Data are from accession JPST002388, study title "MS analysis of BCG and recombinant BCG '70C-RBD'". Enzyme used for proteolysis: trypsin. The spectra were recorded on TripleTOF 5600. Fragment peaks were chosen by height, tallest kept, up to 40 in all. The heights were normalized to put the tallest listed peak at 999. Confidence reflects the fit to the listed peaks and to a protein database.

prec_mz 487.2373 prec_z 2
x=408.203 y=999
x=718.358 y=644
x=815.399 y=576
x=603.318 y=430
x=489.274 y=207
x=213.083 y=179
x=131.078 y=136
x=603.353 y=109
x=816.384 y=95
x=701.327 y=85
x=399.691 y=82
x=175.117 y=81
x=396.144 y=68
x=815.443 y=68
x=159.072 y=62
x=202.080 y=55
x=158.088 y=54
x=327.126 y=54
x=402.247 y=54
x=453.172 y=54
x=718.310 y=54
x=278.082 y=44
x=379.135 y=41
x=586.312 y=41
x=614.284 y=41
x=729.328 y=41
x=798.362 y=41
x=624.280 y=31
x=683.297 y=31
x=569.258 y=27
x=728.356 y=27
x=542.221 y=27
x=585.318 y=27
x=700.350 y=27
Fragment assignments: y1 175.117, y3 402.247, y4 489.274, y5 603.318, y6 718.358, y7 815.399, y7^2+ 408.203, y5-H2O 585.318, y6-H2O 700.350, y6-NH3 701.327, y7-NH3 798.362, y7-NH3^2+ 399.691, int(NS) 202.080, int(PDN) 327.126, int(PDNSQ) 542.221
Candidates, best first:
#1 SAPDNSQVR [99%]
Modifications: none
Elemental formula: C38H64N14O16
Error: -2.5 ppm
Measured neutral mass: 972.460 Da